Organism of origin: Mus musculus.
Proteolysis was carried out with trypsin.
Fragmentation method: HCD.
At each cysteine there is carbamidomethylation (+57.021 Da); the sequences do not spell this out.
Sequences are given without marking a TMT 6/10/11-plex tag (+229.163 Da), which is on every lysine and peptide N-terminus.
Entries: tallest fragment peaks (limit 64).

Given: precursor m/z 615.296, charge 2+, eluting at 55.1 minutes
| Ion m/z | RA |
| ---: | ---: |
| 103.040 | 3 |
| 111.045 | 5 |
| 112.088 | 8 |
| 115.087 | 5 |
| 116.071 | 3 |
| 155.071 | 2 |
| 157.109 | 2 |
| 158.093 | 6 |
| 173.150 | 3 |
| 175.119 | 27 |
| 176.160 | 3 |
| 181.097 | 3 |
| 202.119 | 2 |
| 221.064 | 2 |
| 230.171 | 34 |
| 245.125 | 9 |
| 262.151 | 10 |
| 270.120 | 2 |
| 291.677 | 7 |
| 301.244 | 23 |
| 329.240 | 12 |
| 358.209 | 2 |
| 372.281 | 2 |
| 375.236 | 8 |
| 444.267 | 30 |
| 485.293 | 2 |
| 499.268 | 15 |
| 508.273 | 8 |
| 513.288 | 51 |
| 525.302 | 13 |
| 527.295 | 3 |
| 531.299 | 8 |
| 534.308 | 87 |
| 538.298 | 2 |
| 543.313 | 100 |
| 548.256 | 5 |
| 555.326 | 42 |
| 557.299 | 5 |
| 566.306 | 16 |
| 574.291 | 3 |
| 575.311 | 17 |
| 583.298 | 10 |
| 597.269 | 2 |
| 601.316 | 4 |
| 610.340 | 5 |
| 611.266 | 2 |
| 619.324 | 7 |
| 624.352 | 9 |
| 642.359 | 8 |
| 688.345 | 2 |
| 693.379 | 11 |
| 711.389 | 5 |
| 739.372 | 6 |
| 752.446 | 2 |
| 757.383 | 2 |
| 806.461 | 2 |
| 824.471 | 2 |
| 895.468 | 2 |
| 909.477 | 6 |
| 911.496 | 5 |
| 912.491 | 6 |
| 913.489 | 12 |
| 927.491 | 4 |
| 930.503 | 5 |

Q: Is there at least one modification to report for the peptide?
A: Yes, phosphorylation on S3 and oxidation on M5.

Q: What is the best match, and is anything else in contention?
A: {"VDS(+79.97)PM(+15.99)LSR": "99%"}

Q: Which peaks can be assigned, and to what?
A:
  112.088 imm. R-17
  157.109 y1-18
  158.093 y1-17
  175.119 y1
  230.171 intact tag
  245.125 y2-17
  262.151 y2
  301.244 a1
  329.240 b1
  358.209 y3-17
  375.236 y3
  444.267 b2
  513.288 b3-98
  555.326 y5-64
  566.306 precursor-98(2+)
  583.298 precursor-64(2+)
  601.316 y5-18
  610.340 b4-98
  611.266 b3
  619.324 y5
  688.345 y6-98
  757.383 b5-98

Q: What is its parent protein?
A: Serine/threonine-protein kinase BRSK1 (Brsk1, Q5RJI5), residues 382 to 389.

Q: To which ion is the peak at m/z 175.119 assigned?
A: m/z 175.119 = y1; the last residue (R), charge 1+.

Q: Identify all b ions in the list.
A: b1, b2 and b3.

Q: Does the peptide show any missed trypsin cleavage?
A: No missed sites.